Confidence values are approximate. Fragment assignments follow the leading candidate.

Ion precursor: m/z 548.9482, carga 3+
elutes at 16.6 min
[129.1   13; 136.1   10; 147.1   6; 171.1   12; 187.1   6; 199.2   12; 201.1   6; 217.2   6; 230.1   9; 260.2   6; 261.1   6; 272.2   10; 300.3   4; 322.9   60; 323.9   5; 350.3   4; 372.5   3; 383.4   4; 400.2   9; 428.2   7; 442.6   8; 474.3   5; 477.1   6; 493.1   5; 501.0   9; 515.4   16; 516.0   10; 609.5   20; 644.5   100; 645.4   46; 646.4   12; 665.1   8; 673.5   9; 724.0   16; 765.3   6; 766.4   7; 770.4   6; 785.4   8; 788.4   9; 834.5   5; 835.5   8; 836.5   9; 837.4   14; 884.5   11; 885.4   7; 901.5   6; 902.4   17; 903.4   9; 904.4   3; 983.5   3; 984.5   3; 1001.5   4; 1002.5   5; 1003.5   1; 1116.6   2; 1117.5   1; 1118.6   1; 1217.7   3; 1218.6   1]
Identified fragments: y1+ +K at 147.1, y6++ at 350.3, y7+ +A at 770.4, y11+ at 1217.7, y11++ at 609.5, y12++ +Q at 673.5, b4+ at 428.2, b12++ at 644.5, y1-H2O+ at 129.1, a2+ at 201.1, a4+ at 400.2, a3+ or b5++ at 272.2, y11+ isotope at 1218.6
Leading candidate: EVAQDCTKAVELNPK, 0.85; something else, 0.15
Elemental formula: C69H117N19O25S | Theoretical neutral mass: 1643.8189 Da | Bonds covered: 6 of 14 | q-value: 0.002 | Neutral mass: 1643.823 Da | Order not shown by the fragments: E1-A3, D5-K8, V10-L12, N13-P14

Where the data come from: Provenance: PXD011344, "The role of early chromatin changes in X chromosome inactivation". The sample material stems from Mus musculus. Conditions of this sample: strain: TX1072 female embryonic stem cell line or derived clone; material: embryonic stem cell nuclear extract; extract: anti-FLAG immunoprecipitation, on-bead digest. The peptides result from digestion with trypsin. Instrument: Orbitrap Fusion, HCD. MS2 resolution: low (0.5 m/z tolerance).